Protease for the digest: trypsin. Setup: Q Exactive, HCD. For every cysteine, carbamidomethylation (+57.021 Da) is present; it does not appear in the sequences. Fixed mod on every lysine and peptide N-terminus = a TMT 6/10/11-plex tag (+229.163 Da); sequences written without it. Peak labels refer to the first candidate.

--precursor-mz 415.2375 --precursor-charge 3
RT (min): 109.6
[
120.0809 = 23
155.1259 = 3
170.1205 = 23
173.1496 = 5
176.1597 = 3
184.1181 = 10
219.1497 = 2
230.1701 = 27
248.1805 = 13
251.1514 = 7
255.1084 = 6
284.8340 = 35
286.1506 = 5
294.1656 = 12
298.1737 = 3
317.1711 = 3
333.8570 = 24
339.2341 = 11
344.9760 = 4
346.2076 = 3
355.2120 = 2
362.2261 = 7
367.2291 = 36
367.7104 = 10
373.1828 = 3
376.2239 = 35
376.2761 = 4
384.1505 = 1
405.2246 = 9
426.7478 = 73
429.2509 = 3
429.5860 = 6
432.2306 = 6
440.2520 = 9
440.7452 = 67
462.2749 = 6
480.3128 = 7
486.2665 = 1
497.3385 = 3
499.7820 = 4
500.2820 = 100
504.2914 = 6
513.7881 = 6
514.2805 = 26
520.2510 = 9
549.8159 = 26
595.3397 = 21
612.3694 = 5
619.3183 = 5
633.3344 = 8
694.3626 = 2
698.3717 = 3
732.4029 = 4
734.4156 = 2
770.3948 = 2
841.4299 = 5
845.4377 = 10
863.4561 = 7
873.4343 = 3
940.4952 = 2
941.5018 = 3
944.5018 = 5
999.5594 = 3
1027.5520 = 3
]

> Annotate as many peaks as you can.
367.2291 -> b1; 184.1181 -> b1^2; 480.3128 -> b2; 595.3397 -> b3; 298.1737 -> b3^2; 376.2239 -> b4^2; 440.7452 -> b5^2; 1027.5520 -> b6; 514.2805 -> b6^2; 734.4156 -> b4-NH3; 367.7104 -> b4-NH3^2; 863.4561 -> b5-NH3; 432.2306 -> b5-NH3^2; 339.2341 -> a1; 999.5594 -> a6; 120.0809 -> imm F; 230.1701 -> whole tag

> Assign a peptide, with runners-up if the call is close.
HIDREFVV - good